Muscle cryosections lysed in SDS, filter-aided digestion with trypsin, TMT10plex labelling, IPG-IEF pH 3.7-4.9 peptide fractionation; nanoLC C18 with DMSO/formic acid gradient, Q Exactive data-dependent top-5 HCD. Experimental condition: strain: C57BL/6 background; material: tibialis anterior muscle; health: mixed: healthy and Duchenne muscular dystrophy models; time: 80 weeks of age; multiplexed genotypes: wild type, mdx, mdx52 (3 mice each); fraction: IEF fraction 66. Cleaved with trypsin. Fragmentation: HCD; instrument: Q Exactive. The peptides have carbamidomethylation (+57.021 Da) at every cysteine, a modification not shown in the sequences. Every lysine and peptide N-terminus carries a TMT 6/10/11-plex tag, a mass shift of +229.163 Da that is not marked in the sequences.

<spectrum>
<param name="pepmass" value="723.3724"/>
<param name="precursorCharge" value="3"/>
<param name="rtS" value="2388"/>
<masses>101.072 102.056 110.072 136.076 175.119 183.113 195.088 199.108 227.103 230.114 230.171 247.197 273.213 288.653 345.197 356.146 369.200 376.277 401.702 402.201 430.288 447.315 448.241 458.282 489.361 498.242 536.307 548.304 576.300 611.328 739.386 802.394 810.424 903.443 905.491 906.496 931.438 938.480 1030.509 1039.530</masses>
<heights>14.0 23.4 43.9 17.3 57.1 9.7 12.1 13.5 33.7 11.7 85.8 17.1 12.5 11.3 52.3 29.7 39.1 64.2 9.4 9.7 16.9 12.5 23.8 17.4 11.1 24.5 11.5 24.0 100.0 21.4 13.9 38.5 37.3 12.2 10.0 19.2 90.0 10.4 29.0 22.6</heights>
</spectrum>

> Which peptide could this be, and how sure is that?
W(diox)QPEEVVTQAQLEGHR
Posterior probability: 0.90

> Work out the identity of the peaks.
101.072 Imm-Q, 102.056 Imm-E, 110.072 Imm-H, 175.119 y1, 195.088 internal GH, 199.108 internal PE-CO, 227.103 internal PE, 230.114 internal TQ, 230.171 tag ion, 356.146 internal PEE, 369.200 y3, 448.241 b1, 498.242 y4, 548.304 a2, 576.300 b2, 611.328 y5, 739.386 y6, 802.394 b4, 810.424 y7, 903.443 a5, 931.438 b5, 938.480 y8, 1030.509 b6, 1039.530 y9

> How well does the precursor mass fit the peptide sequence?
Error +4.3 ppm vs. calculated m/z 723.3693.

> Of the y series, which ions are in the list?
y1, y3, y4, y5, y6, y7, y8 and y9.